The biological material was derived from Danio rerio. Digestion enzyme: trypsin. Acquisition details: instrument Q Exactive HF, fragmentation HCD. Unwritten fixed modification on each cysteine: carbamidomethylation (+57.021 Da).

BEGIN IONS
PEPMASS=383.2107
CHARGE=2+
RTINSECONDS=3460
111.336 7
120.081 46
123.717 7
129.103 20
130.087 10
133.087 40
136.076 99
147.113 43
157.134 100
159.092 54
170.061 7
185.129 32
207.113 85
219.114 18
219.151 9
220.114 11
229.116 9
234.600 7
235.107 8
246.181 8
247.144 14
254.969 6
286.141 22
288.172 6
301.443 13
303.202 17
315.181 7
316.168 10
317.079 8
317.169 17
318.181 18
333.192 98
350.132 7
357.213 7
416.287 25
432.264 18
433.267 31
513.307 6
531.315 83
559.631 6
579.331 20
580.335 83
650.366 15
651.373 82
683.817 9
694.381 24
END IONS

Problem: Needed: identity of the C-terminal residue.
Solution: Lysine, written K.

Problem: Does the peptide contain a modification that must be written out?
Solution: Negative.

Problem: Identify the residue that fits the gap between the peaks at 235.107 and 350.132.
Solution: Between the peaks lies a gap of 115.025, matching aspartate (D), for which the residue mass is 115.027.

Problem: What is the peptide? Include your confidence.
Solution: AYDLGVK
Posterior probability: 0.99

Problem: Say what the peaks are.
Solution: 129.103 y1-H2O, 130.087 y1-NH3, 136.076 immonium Y, 147.113 y1, 207.113 a2, 235.107 b2, 246.181 y2, 286.141 internal DLG, 303.202 y3, 350.132 b3, 416.287 y4, 513.307 y5-H2O, 531.315 y5, 694.381 y6

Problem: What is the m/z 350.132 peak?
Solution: The identity of the m/z 350.132 peak is b3: the first 3 residues (AYD), charge 1+.

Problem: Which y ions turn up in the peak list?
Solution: y1, y2, y3, y4, y5 and y6.

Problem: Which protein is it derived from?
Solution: Carboxypeptidase B (cpb1, F1QJN9), residues 365 to 371.